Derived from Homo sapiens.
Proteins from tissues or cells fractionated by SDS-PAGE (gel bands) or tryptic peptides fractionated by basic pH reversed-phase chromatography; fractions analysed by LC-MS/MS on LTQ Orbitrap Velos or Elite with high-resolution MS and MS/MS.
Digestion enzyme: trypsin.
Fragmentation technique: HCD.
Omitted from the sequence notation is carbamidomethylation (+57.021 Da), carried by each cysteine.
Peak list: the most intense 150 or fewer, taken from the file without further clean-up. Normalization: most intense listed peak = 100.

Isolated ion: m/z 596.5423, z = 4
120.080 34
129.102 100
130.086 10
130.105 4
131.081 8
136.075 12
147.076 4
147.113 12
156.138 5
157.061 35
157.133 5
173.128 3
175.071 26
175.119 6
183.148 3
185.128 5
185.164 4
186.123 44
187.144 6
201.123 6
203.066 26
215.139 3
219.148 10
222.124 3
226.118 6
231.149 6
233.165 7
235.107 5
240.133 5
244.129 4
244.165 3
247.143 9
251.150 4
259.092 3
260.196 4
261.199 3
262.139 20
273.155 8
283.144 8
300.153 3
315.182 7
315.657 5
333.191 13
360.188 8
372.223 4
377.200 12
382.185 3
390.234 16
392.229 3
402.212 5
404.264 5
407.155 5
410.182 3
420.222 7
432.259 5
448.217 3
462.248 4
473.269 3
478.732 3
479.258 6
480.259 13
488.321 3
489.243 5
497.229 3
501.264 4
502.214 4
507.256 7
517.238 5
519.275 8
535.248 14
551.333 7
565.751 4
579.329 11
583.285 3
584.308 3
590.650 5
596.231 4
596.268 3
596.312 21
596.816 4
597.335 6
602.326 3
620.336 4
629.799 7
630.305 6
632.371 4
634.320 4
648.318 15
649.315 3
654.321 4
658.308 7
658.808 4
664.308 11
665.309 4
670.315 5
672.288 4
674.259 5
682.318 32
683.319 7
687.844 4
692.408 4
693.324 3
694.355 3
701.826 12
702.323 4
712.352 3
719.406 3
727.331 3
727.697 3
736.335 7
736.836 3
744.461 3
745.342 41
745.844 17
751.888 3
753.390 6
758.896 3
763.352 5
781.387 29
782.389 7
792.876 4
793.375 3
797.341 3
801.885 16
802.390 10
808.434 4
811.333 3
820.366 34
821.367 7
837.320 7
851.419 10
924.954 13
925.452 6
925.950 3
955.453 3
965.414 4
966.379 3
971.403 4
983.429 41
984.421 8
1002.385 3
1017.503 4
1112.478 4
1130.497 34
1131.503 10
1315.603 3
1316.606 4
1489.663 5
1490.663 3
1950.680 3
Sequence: SDFGKFVLSSGKFYGDEEKDK (confidence 99%)
Modified residues: none
Chemical formula: C108H159N25O36
Calculated mass: 2382.1380 Da
Cleavages seen: 19 of 20
Taxon: Homo sapiens
Neutral mass: 2382.140 Da
Peak assignments: 129.102: y1-H2O | 186.123: internal GK | 745.342: y13++ | 983.429: y8 | 820.366: y7 | 1130.497: y9 | 120.080: Imm-F | 682.318: b6 | 781.387: b7 | 203.066: b2 | 175.071: a2 | 262.139: y2 | 745.844: y13++ isotope | 801.885: y14++ | 390.234: y3 | 648.318: y5 | 535.248: b5 | 333.191: internal FGK | 480.259: internal FGKF | 924.954: y16++ | 147.113: y1 | 701.826: y12++ | 136.075: Imm-Y | 664.308: b6-H2O | 1131.503: y9 isotope | 130.086: y1-NH3 | 219.148: internal FV-CO | 802.390: y14++ isotope | 851.419: y15++ | 247.143: internal FV | 519.275: y4 | 360.188: internal SSGK | 273.155: internal SGK | 782.389: b7 isotope | 507.256: a5 | 658.308: y11++ | 821.367: y7 isotope | 736.335: y13-H2O++ | 420.222: internal SGKF | 629.799: y10++ | 683.319: b6 isotope | 630.305: y10++ isotope | 753.390: a7 | 201.123: internal LS | 925.452: y16++ isotope | 432.259: internal GKFV | 407.155: b4 | 315.657: y5-H2O++ | 763.352: y6 | 517.238: b5-H2O | 130.105: y1-H2O isotope | 965.414: y8-H2O | 565.751: y9++ | 702.323: y12++ isotope | 1112.478: y9-H2O | 654.321: a6 | 792.876: y14-H2O++ | 665.309: b6-H2O isotope | 244.129: y2-H2O | 502.214: internal DEEK | 372.223: y3-H2O | 1316.606: y11 isotope | 1017.503: y18++ | 658.808: y11++ isotope | 501.264: y4-H2O | 1315.603: y11 | 448.217: internal DFGK | 736.836: y13-H2O++ isotope | 259.092: internal EE | 173.128: internal LS-CO | 925.950: y16++ 2nd isotope | 727.697: y19+++ | 793.375: y14-H2O++ isotope | 488.321: internal KFVL | 497.229: y13+++